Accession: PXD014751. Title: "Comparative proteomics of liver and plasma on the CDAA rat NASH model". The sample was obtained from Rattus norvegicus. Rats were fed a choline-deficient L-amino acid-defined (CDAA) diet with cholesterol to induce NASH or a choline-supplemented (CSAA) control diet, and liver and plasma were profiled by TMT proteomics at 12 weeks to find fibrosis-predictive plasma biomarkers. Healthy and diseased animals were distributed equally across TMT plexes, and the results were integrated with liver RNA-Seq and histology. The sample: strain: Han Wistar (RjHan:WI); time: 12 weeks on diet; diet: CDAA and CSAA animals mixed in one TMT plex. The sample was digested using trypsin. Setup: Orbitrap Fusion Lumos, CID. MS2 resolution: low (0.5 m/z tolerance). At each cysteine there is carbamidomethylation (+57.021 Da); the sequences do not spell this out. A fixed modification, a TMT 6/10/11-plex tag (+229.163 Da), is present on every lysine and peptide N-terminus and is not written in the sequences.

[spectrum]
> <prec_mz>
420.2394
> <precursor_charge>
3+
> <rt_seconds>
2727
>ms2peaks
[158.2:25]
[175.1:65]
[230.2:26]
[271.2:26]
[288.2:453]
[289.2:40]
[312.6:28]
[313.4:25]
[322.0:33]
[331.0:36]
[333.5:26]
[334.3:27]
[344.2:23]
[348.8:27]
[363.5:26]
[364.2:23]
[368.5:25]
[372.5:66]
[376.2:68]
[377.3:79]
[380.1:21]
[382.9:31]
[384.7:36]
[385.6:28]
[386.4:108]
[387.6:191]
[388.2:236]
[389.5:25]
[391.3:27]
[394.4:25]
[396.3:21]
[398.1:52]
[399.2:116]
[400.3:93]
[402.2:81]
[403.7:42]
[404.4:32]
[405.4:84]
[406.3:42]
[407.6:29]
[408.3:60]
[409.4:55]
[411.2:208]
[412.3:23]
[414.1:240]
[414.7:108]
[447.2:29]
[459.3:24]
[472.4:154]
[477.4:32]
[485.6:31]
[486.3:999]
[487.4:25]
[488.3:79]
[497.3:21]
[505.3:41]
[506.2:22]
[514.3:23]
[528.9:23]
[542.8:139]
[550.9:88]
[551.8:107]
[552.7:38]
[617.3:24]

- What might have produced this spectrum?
  RQQEAELR
Match confidence: confident
Other candidates: none close

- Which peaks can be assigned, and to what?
  486.3	a(2) or b(6)^2
288.2	y(2)
542.8	b(7)^2
399.2	y(3)-18
386.4	b(1) or b(4)^2
488.3	y(4)
175.1	y(1)
617.3	y(5)
514.3	b(2)

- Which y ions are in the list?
  y1, y2, y4 and y5.